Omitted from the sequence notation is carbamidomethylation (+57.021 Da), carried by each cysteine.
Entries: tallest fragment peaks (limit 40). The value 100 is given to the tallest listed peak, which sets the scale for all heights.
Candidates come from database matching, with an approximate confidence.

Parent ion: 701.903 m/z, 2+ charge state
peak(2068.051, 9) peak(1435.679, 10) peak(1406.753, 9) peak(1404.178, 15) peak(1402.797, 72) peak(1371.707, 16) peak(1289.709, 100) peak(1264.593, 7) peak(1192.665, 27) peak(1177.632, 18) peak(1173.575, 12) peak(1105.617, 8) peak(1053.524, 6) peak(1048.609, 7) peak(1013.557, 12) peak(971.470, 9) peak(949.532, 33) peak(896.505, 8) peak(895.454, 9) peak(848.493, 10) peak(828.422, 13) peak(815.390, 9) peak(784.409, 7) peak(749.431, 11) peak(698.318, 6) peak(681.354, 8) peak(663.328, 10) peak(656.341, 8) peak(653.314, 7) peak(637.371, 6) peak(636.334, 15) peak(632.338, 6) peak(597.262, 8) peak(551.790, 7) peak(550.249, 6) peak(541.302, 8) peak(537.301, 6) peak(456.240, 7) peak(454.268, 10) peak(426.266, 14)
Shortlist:
1. LPSGVTVLEFNVK, 0.99
Elemental formula: C65H107N15O19 | Calculated mass: 1401.7868 Da | Bonds covered: 9 of 12 | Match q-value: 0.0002 | From protein: Complement C5 (C5, P01031) | Protein's organism: Homo sapiens | Measured neutral mass: 1401.791 Da
What each peak is: y_12 = 1289.709 | prec = 1402.797 | y_8 = 949.532 | y_11 = 1192.665 | y_5 = 636.334 | y_6 = 749.431 | y_7 = 848.493 | b_5 = 454.268 | PSGVTV internal = 541.302 | b_9 = 896.505 | y_10 = 1105.617 | y_9 = 1048.609 | b_6-H2O = 537.301

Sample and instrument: Organism of origin: Homo sapiens. The sample was digested using trypsin. The mass spectrometer was maXis.